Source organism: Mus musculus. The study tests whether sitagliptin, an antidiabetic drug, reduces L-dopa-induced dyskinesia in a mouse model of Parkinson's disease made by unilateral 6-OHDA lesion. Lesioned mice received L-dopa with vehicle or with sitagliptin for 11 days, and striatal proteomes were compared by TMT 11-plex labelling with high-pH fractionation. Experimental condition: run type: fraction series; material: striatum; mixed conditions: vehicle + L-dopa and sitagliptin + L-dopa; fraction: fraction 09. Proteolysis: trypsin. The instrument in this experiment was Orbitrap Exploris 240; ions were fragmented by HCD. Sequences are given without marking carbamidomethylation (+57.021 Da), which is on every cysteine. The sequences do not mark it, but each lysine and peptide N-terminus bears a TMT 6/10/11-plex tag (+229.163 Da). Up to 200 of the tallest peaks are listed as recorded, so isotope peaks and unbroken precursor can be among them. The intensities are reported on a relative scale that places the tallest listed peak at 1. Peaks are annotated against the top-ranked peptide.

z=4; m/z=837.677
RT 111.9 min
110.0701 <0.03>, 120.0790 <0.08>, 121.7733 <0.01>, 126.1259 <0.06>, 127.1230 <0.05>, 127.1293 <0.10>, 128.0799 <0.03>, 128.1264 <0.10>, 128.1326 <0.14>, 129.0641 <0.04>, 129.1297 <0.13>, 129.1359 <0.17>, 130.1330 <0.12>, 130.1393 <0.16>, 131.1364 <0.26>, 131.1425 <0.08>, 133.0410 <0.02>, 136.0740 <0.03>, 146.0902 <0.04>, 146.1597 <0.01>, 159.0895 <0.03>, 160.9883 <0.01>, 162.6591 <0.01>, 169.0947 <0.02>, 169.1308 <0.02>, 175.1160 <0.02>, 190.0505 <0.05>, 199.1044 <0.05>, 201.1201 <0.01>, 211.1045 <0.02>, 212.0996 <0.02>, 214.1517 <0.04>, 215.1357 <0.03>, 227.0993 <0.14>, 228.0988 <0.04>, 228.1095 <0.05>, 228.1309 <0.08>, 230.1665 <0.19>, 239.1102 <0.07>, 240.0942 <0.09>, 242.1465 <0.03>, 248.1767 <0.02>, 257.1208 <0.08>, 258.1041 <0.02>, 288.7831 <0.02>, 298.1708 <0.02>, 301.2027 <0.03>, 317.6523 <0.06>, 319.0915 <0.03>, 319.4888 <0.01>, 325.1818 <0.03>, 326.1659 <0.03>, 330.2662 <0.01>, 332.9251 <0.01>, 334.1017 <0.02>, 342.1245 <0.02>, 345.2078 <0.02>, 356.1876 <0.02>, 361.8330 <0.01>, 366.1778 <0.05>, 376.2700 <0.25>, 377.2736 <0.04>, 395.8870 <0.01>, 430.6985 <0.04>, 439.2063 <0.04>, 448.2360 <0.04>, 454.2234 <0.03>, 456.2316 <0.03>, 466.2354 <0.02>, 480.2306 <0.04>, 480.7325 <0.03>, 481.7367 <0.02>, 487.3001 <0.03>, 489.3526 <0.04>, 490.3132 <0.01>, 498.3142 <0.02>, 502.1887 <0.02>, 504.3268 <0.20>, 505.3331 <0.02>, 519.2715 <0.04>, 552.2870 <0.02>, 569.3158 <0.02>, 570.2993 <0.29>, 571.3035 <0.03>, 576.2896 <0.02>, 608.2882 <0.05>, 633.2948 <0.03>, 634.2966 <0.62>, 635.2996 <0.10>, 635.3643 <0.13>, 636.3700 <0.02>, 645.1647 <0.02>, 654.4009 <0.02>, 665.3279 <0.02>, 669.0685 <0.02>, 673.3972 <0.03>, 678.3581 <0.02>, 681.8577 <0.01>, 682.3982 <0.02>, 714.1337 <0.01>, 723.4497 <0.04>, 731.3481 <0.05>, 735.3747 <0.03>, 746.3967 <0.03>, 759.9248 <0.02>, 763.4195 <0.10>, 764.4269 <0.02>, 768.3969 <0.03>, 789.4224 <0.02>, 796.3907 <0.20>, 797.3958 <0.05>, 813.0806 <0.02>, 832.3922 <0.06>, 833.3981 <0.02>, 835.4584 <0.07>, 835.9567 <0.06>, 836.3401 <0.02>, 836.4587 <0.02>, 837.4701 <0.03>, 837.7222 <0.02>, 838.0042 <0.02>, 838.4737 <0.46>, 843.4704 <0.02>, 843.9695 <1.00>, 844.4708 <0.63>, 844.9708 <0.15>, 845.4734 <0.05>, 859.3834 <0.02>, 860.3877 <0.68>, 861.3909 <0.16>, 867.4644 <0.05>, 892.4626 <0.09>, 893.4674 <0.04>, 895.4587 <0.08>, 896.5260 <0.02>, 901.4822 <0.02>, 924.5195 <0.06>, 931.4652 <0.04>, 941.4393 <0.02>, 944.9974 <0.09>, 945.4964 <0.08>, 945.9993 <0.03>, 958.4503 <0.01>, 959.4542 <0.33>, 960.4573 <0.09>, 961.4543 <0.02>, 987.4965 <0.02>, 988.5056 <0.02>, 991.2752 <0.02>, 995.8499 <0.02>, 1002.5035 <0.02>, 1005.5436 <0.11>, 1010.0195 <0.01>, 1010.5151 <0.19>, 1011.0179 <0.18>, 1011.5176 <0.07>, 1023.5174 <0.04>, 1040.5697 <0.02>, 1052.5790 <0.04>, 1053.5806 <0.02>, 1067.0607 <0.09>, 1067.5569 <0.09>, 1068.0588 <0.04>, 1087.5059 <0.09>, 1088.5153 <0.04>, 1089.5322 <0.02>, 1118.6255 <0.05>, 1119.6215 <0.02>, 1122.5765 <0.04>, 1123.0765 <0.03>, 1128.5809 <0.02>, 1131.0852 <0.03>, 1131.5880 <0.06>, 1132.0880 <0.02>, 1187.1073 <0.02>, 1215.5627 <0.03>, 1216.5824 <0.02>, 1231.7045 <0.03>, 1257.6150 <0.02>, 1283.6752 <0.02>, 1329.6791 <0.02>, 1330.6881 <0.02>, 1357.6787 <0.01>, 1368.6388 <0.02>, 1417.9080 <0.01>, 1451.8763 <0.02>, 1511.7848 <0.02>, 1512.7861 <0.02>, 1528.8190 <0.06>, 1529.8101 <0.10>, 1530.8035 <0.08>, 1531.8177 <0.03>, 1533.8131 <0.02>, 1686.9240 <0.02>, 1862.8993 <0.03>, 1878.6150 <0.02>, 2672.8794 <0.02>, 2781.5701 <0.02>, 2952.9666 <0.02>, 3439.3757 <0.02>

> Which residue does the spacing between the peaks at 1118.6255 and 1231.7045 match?
Here the gap is 113.0790, a match for leucine or isoleucine (L/I) with its residue mass of 113.0841.

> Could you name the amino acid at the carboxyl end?
Lysine, written K.

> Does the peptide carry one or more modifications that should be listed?
Affirmative: oxidation on M2.

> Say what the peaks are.
y1 (376.2700) | y2 (504.3268) | y3 (635.3643) | y4 (763.4195) | y5 (892.4626) | y6 (1005.5436) | y7 (1118.6255) | y8 (1231.7045) | y10^2 (759.9248) | y12 (1686.9240) | y12^2 (843.9695) | y13^2 (901.4822) | y14^2 (944.9974) | y15^2 (1010.5151) | y16^2 (1067.0607) | y17^2 (1131.0852) | b1 (301.2027) | b2 (448.2360) | b3 (519.2715) | b4 (634.2966) | b5 (731.3481) | b6 (860.3877) | b7 (959.4542) | b8 (1087.5059) | b9 (1215.5627) | y2-NH3 (487.3001) | y4-NH3 (746.3967) | y12-NH3^2 (835.4584) | y17-NH3^2 (1122.5765) | b4-CH4SO (570.2993) | b6-CH4SO (796.3907) | b7-CH4SO (895.4587) | b7-H2O (941.4393) | b8-CH4SO (1023.5174) | a6 (832.3922) | a7 (931.4652) | int(PA) (169.0947) | int(PE-CO) (199.1044) | int(QI-CO) (214.1517) | int(PE) (227.0993) | int(VQ) (228.1309) | int(EQ-H2O) (240.0942) | int(QI) (242.1465) | int(QQ) (257.1208) | int(EQ) (258.1041) | int(PEV) (326.1659) | int(M(ox)AD) (334.1017) | int(DPE) (342.1245) | int(VQQ) (356.1876) | int(PEVQ) (454.2234) | int(PAMR) (456.2316) | int(PAMRL) (569.3158) | int(PAMRLI) (682.3982) | whole tag (230.1665) | tag reporter (126.1259) | tag reporter (127.1230) | tag reporter (127.1293) | tag reporter (128.1264) | tag reporter (128.1326) | tag reporter (129.1297) | tag reporter (129.1359) | tag reporter (130.1330) | tag reporter (130.1393) | tag reporter (131.1364) | tag reporter (131.1425) | y1+i (377.2736) | y2+i (505.3331) | b4-CH4SO+i (571.3035) | b4+i (635.2996) | y3+i (636.3700) | y4+i (764.4269) | b6-CH4SO+i (797.3958) | a6+i (833.3981) | y12-NH3^2+i (835.9567) | y12-NH3^2+2i (836.4587) | y12^2+i (844.4708) | y12^2+2i (844.9708) | y12^2+3i (845.4734) | b6+i (861.3909) | y5+i (893.4674) | y14^2+i (945.4964) | y14^2+2i (945.9993) | b7+i (960.4573) | b7+2i (961.4543) | y15^2+i (1011.0179) | y15^2+2i (1011.5176) | y16^2+i (1067.5569) | y16^2+2i (1068.0588) | b8+i (1088.5153) | y7+i (1119.6215) | y17-NH3^2+i (1123.0765) | y17^2+i (1131.5880) | y17^2+2i (1132.0880)

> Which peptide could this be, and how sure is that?
AM(ox)ADPEVQQIMSDPAMRLILEQMQK
Conf.: confident

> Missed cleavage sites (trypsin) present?
Count: 1. Location: after R17.

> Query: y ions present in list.
y1, y2, y3, y4, y5, y6, y7, y8, y10, y12, y13, y14, y15, y16 and y17.

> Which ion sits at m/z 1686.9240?
m/z 1686.9240 = y12; the last 12 residues (PAMRLILEQMQK), charge 1+.

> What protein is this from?
Stress-induced-phosphoprotein 1 (Stip1, Q60864), residues 489 to 513.